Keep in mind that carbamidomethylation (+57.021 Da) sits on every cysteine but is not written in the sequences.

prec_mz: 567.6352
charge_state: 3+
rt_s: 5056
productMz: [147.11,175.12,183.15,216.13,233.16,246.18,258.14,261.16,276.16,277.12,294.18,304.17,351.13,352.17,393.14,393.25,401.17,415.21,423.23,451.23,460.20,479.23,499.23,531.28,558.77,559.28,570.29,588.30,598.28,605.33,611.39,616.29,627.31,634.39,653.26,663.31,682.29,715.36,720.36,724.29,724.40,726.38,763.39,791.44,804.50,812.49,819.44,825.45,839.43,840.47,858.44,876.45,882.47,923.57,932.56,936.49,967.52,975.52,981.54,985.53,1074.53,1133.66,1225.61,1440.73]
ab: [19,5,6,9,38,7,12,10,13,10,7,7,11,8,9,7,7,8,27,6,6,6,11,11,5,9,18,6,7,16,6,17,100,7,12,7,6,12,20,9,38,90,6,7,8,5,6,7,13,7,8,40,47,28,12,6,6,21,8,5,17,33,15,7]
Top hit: FISKDEVGVVGFFEK, very strong, 99%
Chemical formula: C81H121N17O23 | Theoretical neutral mass: 1699.8821 Da | Precursor mass error: +1.0 ppm | Bond coverage: 11 of 14 | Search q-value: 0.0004 | Protein: Protein disulfide-isomerase (g.28161, A0A1B6EMG6) | Residues the ladder does not order: F1-I2, S3-K4, D5-E6
Fragment assignments: 147.11 [y(1)], 276.16 [y(2)], 423.23 [y(3)], 570.29 [y(4)], 627.31 [y(5)], 726.38 [y(6)], 825.45 [y(7)], 882.47 [y(8)], 981.54 [y(9)], 1225.61 [y(11)], 1440.73 [y(13)], 261.16 [b(2)], 720.36 [b(6)], 819.44 [b(7)], 876.45 [b(8)], 975.52 [b(9)], 258.14 [y(2)-H2O], 352.17 [b(6)-NH3^2], 858.44 [b(8)-H2O], 233.16 [a(2)], 791.44 [a(7)], 216.13 [internal SK], 277.12 [internal FE], 304.17 [internal VGF], 401.17 [internal DEVG], 451.23 [internal VGFF], 460.20 [internal SKDE]

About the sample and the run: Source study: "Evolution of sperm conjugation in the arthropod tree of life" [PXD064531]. Sample conditions: organism: Cuerna striata; material: spermatostyles (pooled from several males); extract: SDS-PAGE gel slice, in-gel tryptic digest; fraction: gel slice 3. Enzyme: trypsin. Instrument for these spectra: Orbitrap Fusion Lumos.